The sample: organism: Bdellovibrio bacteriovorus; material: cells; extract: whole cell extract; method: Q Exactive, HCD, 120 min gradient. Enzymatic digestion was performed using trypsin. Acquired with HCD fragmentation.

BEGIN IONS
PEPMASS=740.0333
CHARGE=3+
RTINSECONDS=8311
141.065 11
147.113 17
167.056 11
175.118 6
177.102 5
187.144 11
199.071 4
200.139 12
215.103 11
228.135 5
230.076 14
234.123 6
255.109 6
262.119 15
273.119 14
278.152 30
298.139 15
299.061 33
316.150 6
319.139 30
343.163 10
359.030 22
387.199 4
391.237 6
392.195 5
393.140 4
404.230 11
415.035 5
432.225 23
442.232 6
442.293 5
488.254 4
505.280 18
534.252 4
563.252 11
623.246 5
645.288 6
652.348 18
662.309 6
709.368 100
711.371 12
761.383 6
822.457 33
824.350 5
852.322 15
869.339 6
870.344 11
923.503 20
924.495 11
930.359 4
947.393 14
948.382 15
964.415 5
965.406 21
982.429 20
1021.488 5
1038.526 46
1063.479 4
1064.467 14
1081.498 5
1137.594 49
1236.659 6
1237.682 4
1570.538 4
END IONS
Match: GTNFGYDNLVVDTLGFNIMK (confidence 0.99)
Modifications: none
Bond coverage: 13 of 19
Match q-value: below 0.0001
Protein's organism: Bdellovibrio bacteriovorus
Observed mass: 2217.078 Da
Order not fixed by the main ion series: G1-N3, F4-N8
Labelled peaks: b2-H2O (141.065); y1 (147.113); NL-CO internal (200.139); VD internal (215.103); NL internal (228.135); DN internal (230.076); NF-CO internal (234.123); b3-H2O (255.109); NF internal (262.119); b3 (273.119); y2 (278.152); VDT-H2O internal (298.139); VDT internal (316.150); NFG internal (319.139); DNL internal (343.163); y3 (391.237); YDN internal (393.140); LGFN internal (432.225); DNLV internal (442.232); y4-NH3 (488.254); y4 (505.280); b6-NH3 (623.246); y5 (652.348); y6 (709.368); y7 (822.457); b8-NH3 (852.322); b8 (869.339); y8 (923.503); b9-H2O (964.415); b9-NH3 (965.406); b9 (982.429); y9 (1038.526); b10-H2O (1063.479); b10-NH3 (1064.467); b10 (1081.498); y10 (1137.594); y11 (1236.659)